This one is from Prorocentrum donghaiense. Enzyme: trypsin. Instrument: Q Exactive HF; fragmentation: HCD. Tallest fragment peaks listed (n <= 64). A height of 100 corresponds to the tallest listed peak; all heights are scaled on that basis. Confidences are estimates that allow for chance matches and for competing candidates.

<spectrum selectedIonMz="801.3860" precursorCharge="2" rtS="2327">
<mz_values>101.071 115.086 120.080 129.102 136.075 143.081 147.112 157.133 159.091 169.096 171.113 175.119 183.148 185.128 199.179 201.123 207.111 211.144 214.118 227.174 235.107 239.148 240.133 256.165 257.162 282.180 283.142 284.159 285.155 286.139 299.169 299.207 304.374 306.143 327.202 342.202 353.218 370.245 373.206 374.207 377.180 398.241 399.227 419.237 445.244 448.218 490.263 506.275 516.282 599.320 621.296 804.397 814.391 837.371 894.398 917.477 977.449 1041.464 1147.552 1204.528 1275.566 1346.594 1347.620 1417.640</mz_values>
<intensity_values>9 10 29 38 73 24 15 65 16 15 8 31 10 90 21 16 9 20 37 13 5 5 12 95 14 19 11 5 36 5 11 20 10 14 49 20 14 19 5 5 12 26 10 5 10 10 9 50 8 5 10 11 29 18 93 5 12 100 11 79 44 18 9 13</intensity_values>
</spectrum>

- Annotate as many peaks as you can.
  y1 = 175.12, y4 = 506.28, y5 = 621.30, y7 = 837.37, y8 = 894.40, y9 = 1041.46, y10 = 1204.53, y11 = 1275.57, y12 = 1346.59, y13 = 1417.64, b2 = 185.13, b3 = 256.17, b4 = 327.20, b5 = 398.24, a2 = 157.13, a4 = 299.21, a5 = 370.25, int. AA-CO = 115.09, int. AA = 143.08, int. AY-CO = 207.11, int. AAA = 214.12, int. AY = 235.11, int. AAY = 306.14, int. AAAY = 377.18, F immonium = 120.08, Y immonium = 136.08

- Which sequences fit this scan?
  #1 ALAAAYFGSEDAM(ox)IR: almost certain

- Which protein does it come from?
  Uncharacterized protein (PCOR1329_LOCUS41159, A0ABN9TR96, Prorocentrum cordatum), residues 31 to 45.

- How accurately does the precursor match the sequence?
  A theoretical m/z of 801.3850 puts the error at +1.2 ppm.

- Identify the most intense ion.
  It is y9 at m/z 1041.464: the last 9 residues (FGSEDAMIR), charge 1+.

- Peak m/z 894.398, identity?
  The m/z 894.398 peak is y8, meaning the last 8 residues (GSEDAMIR), charge 1+.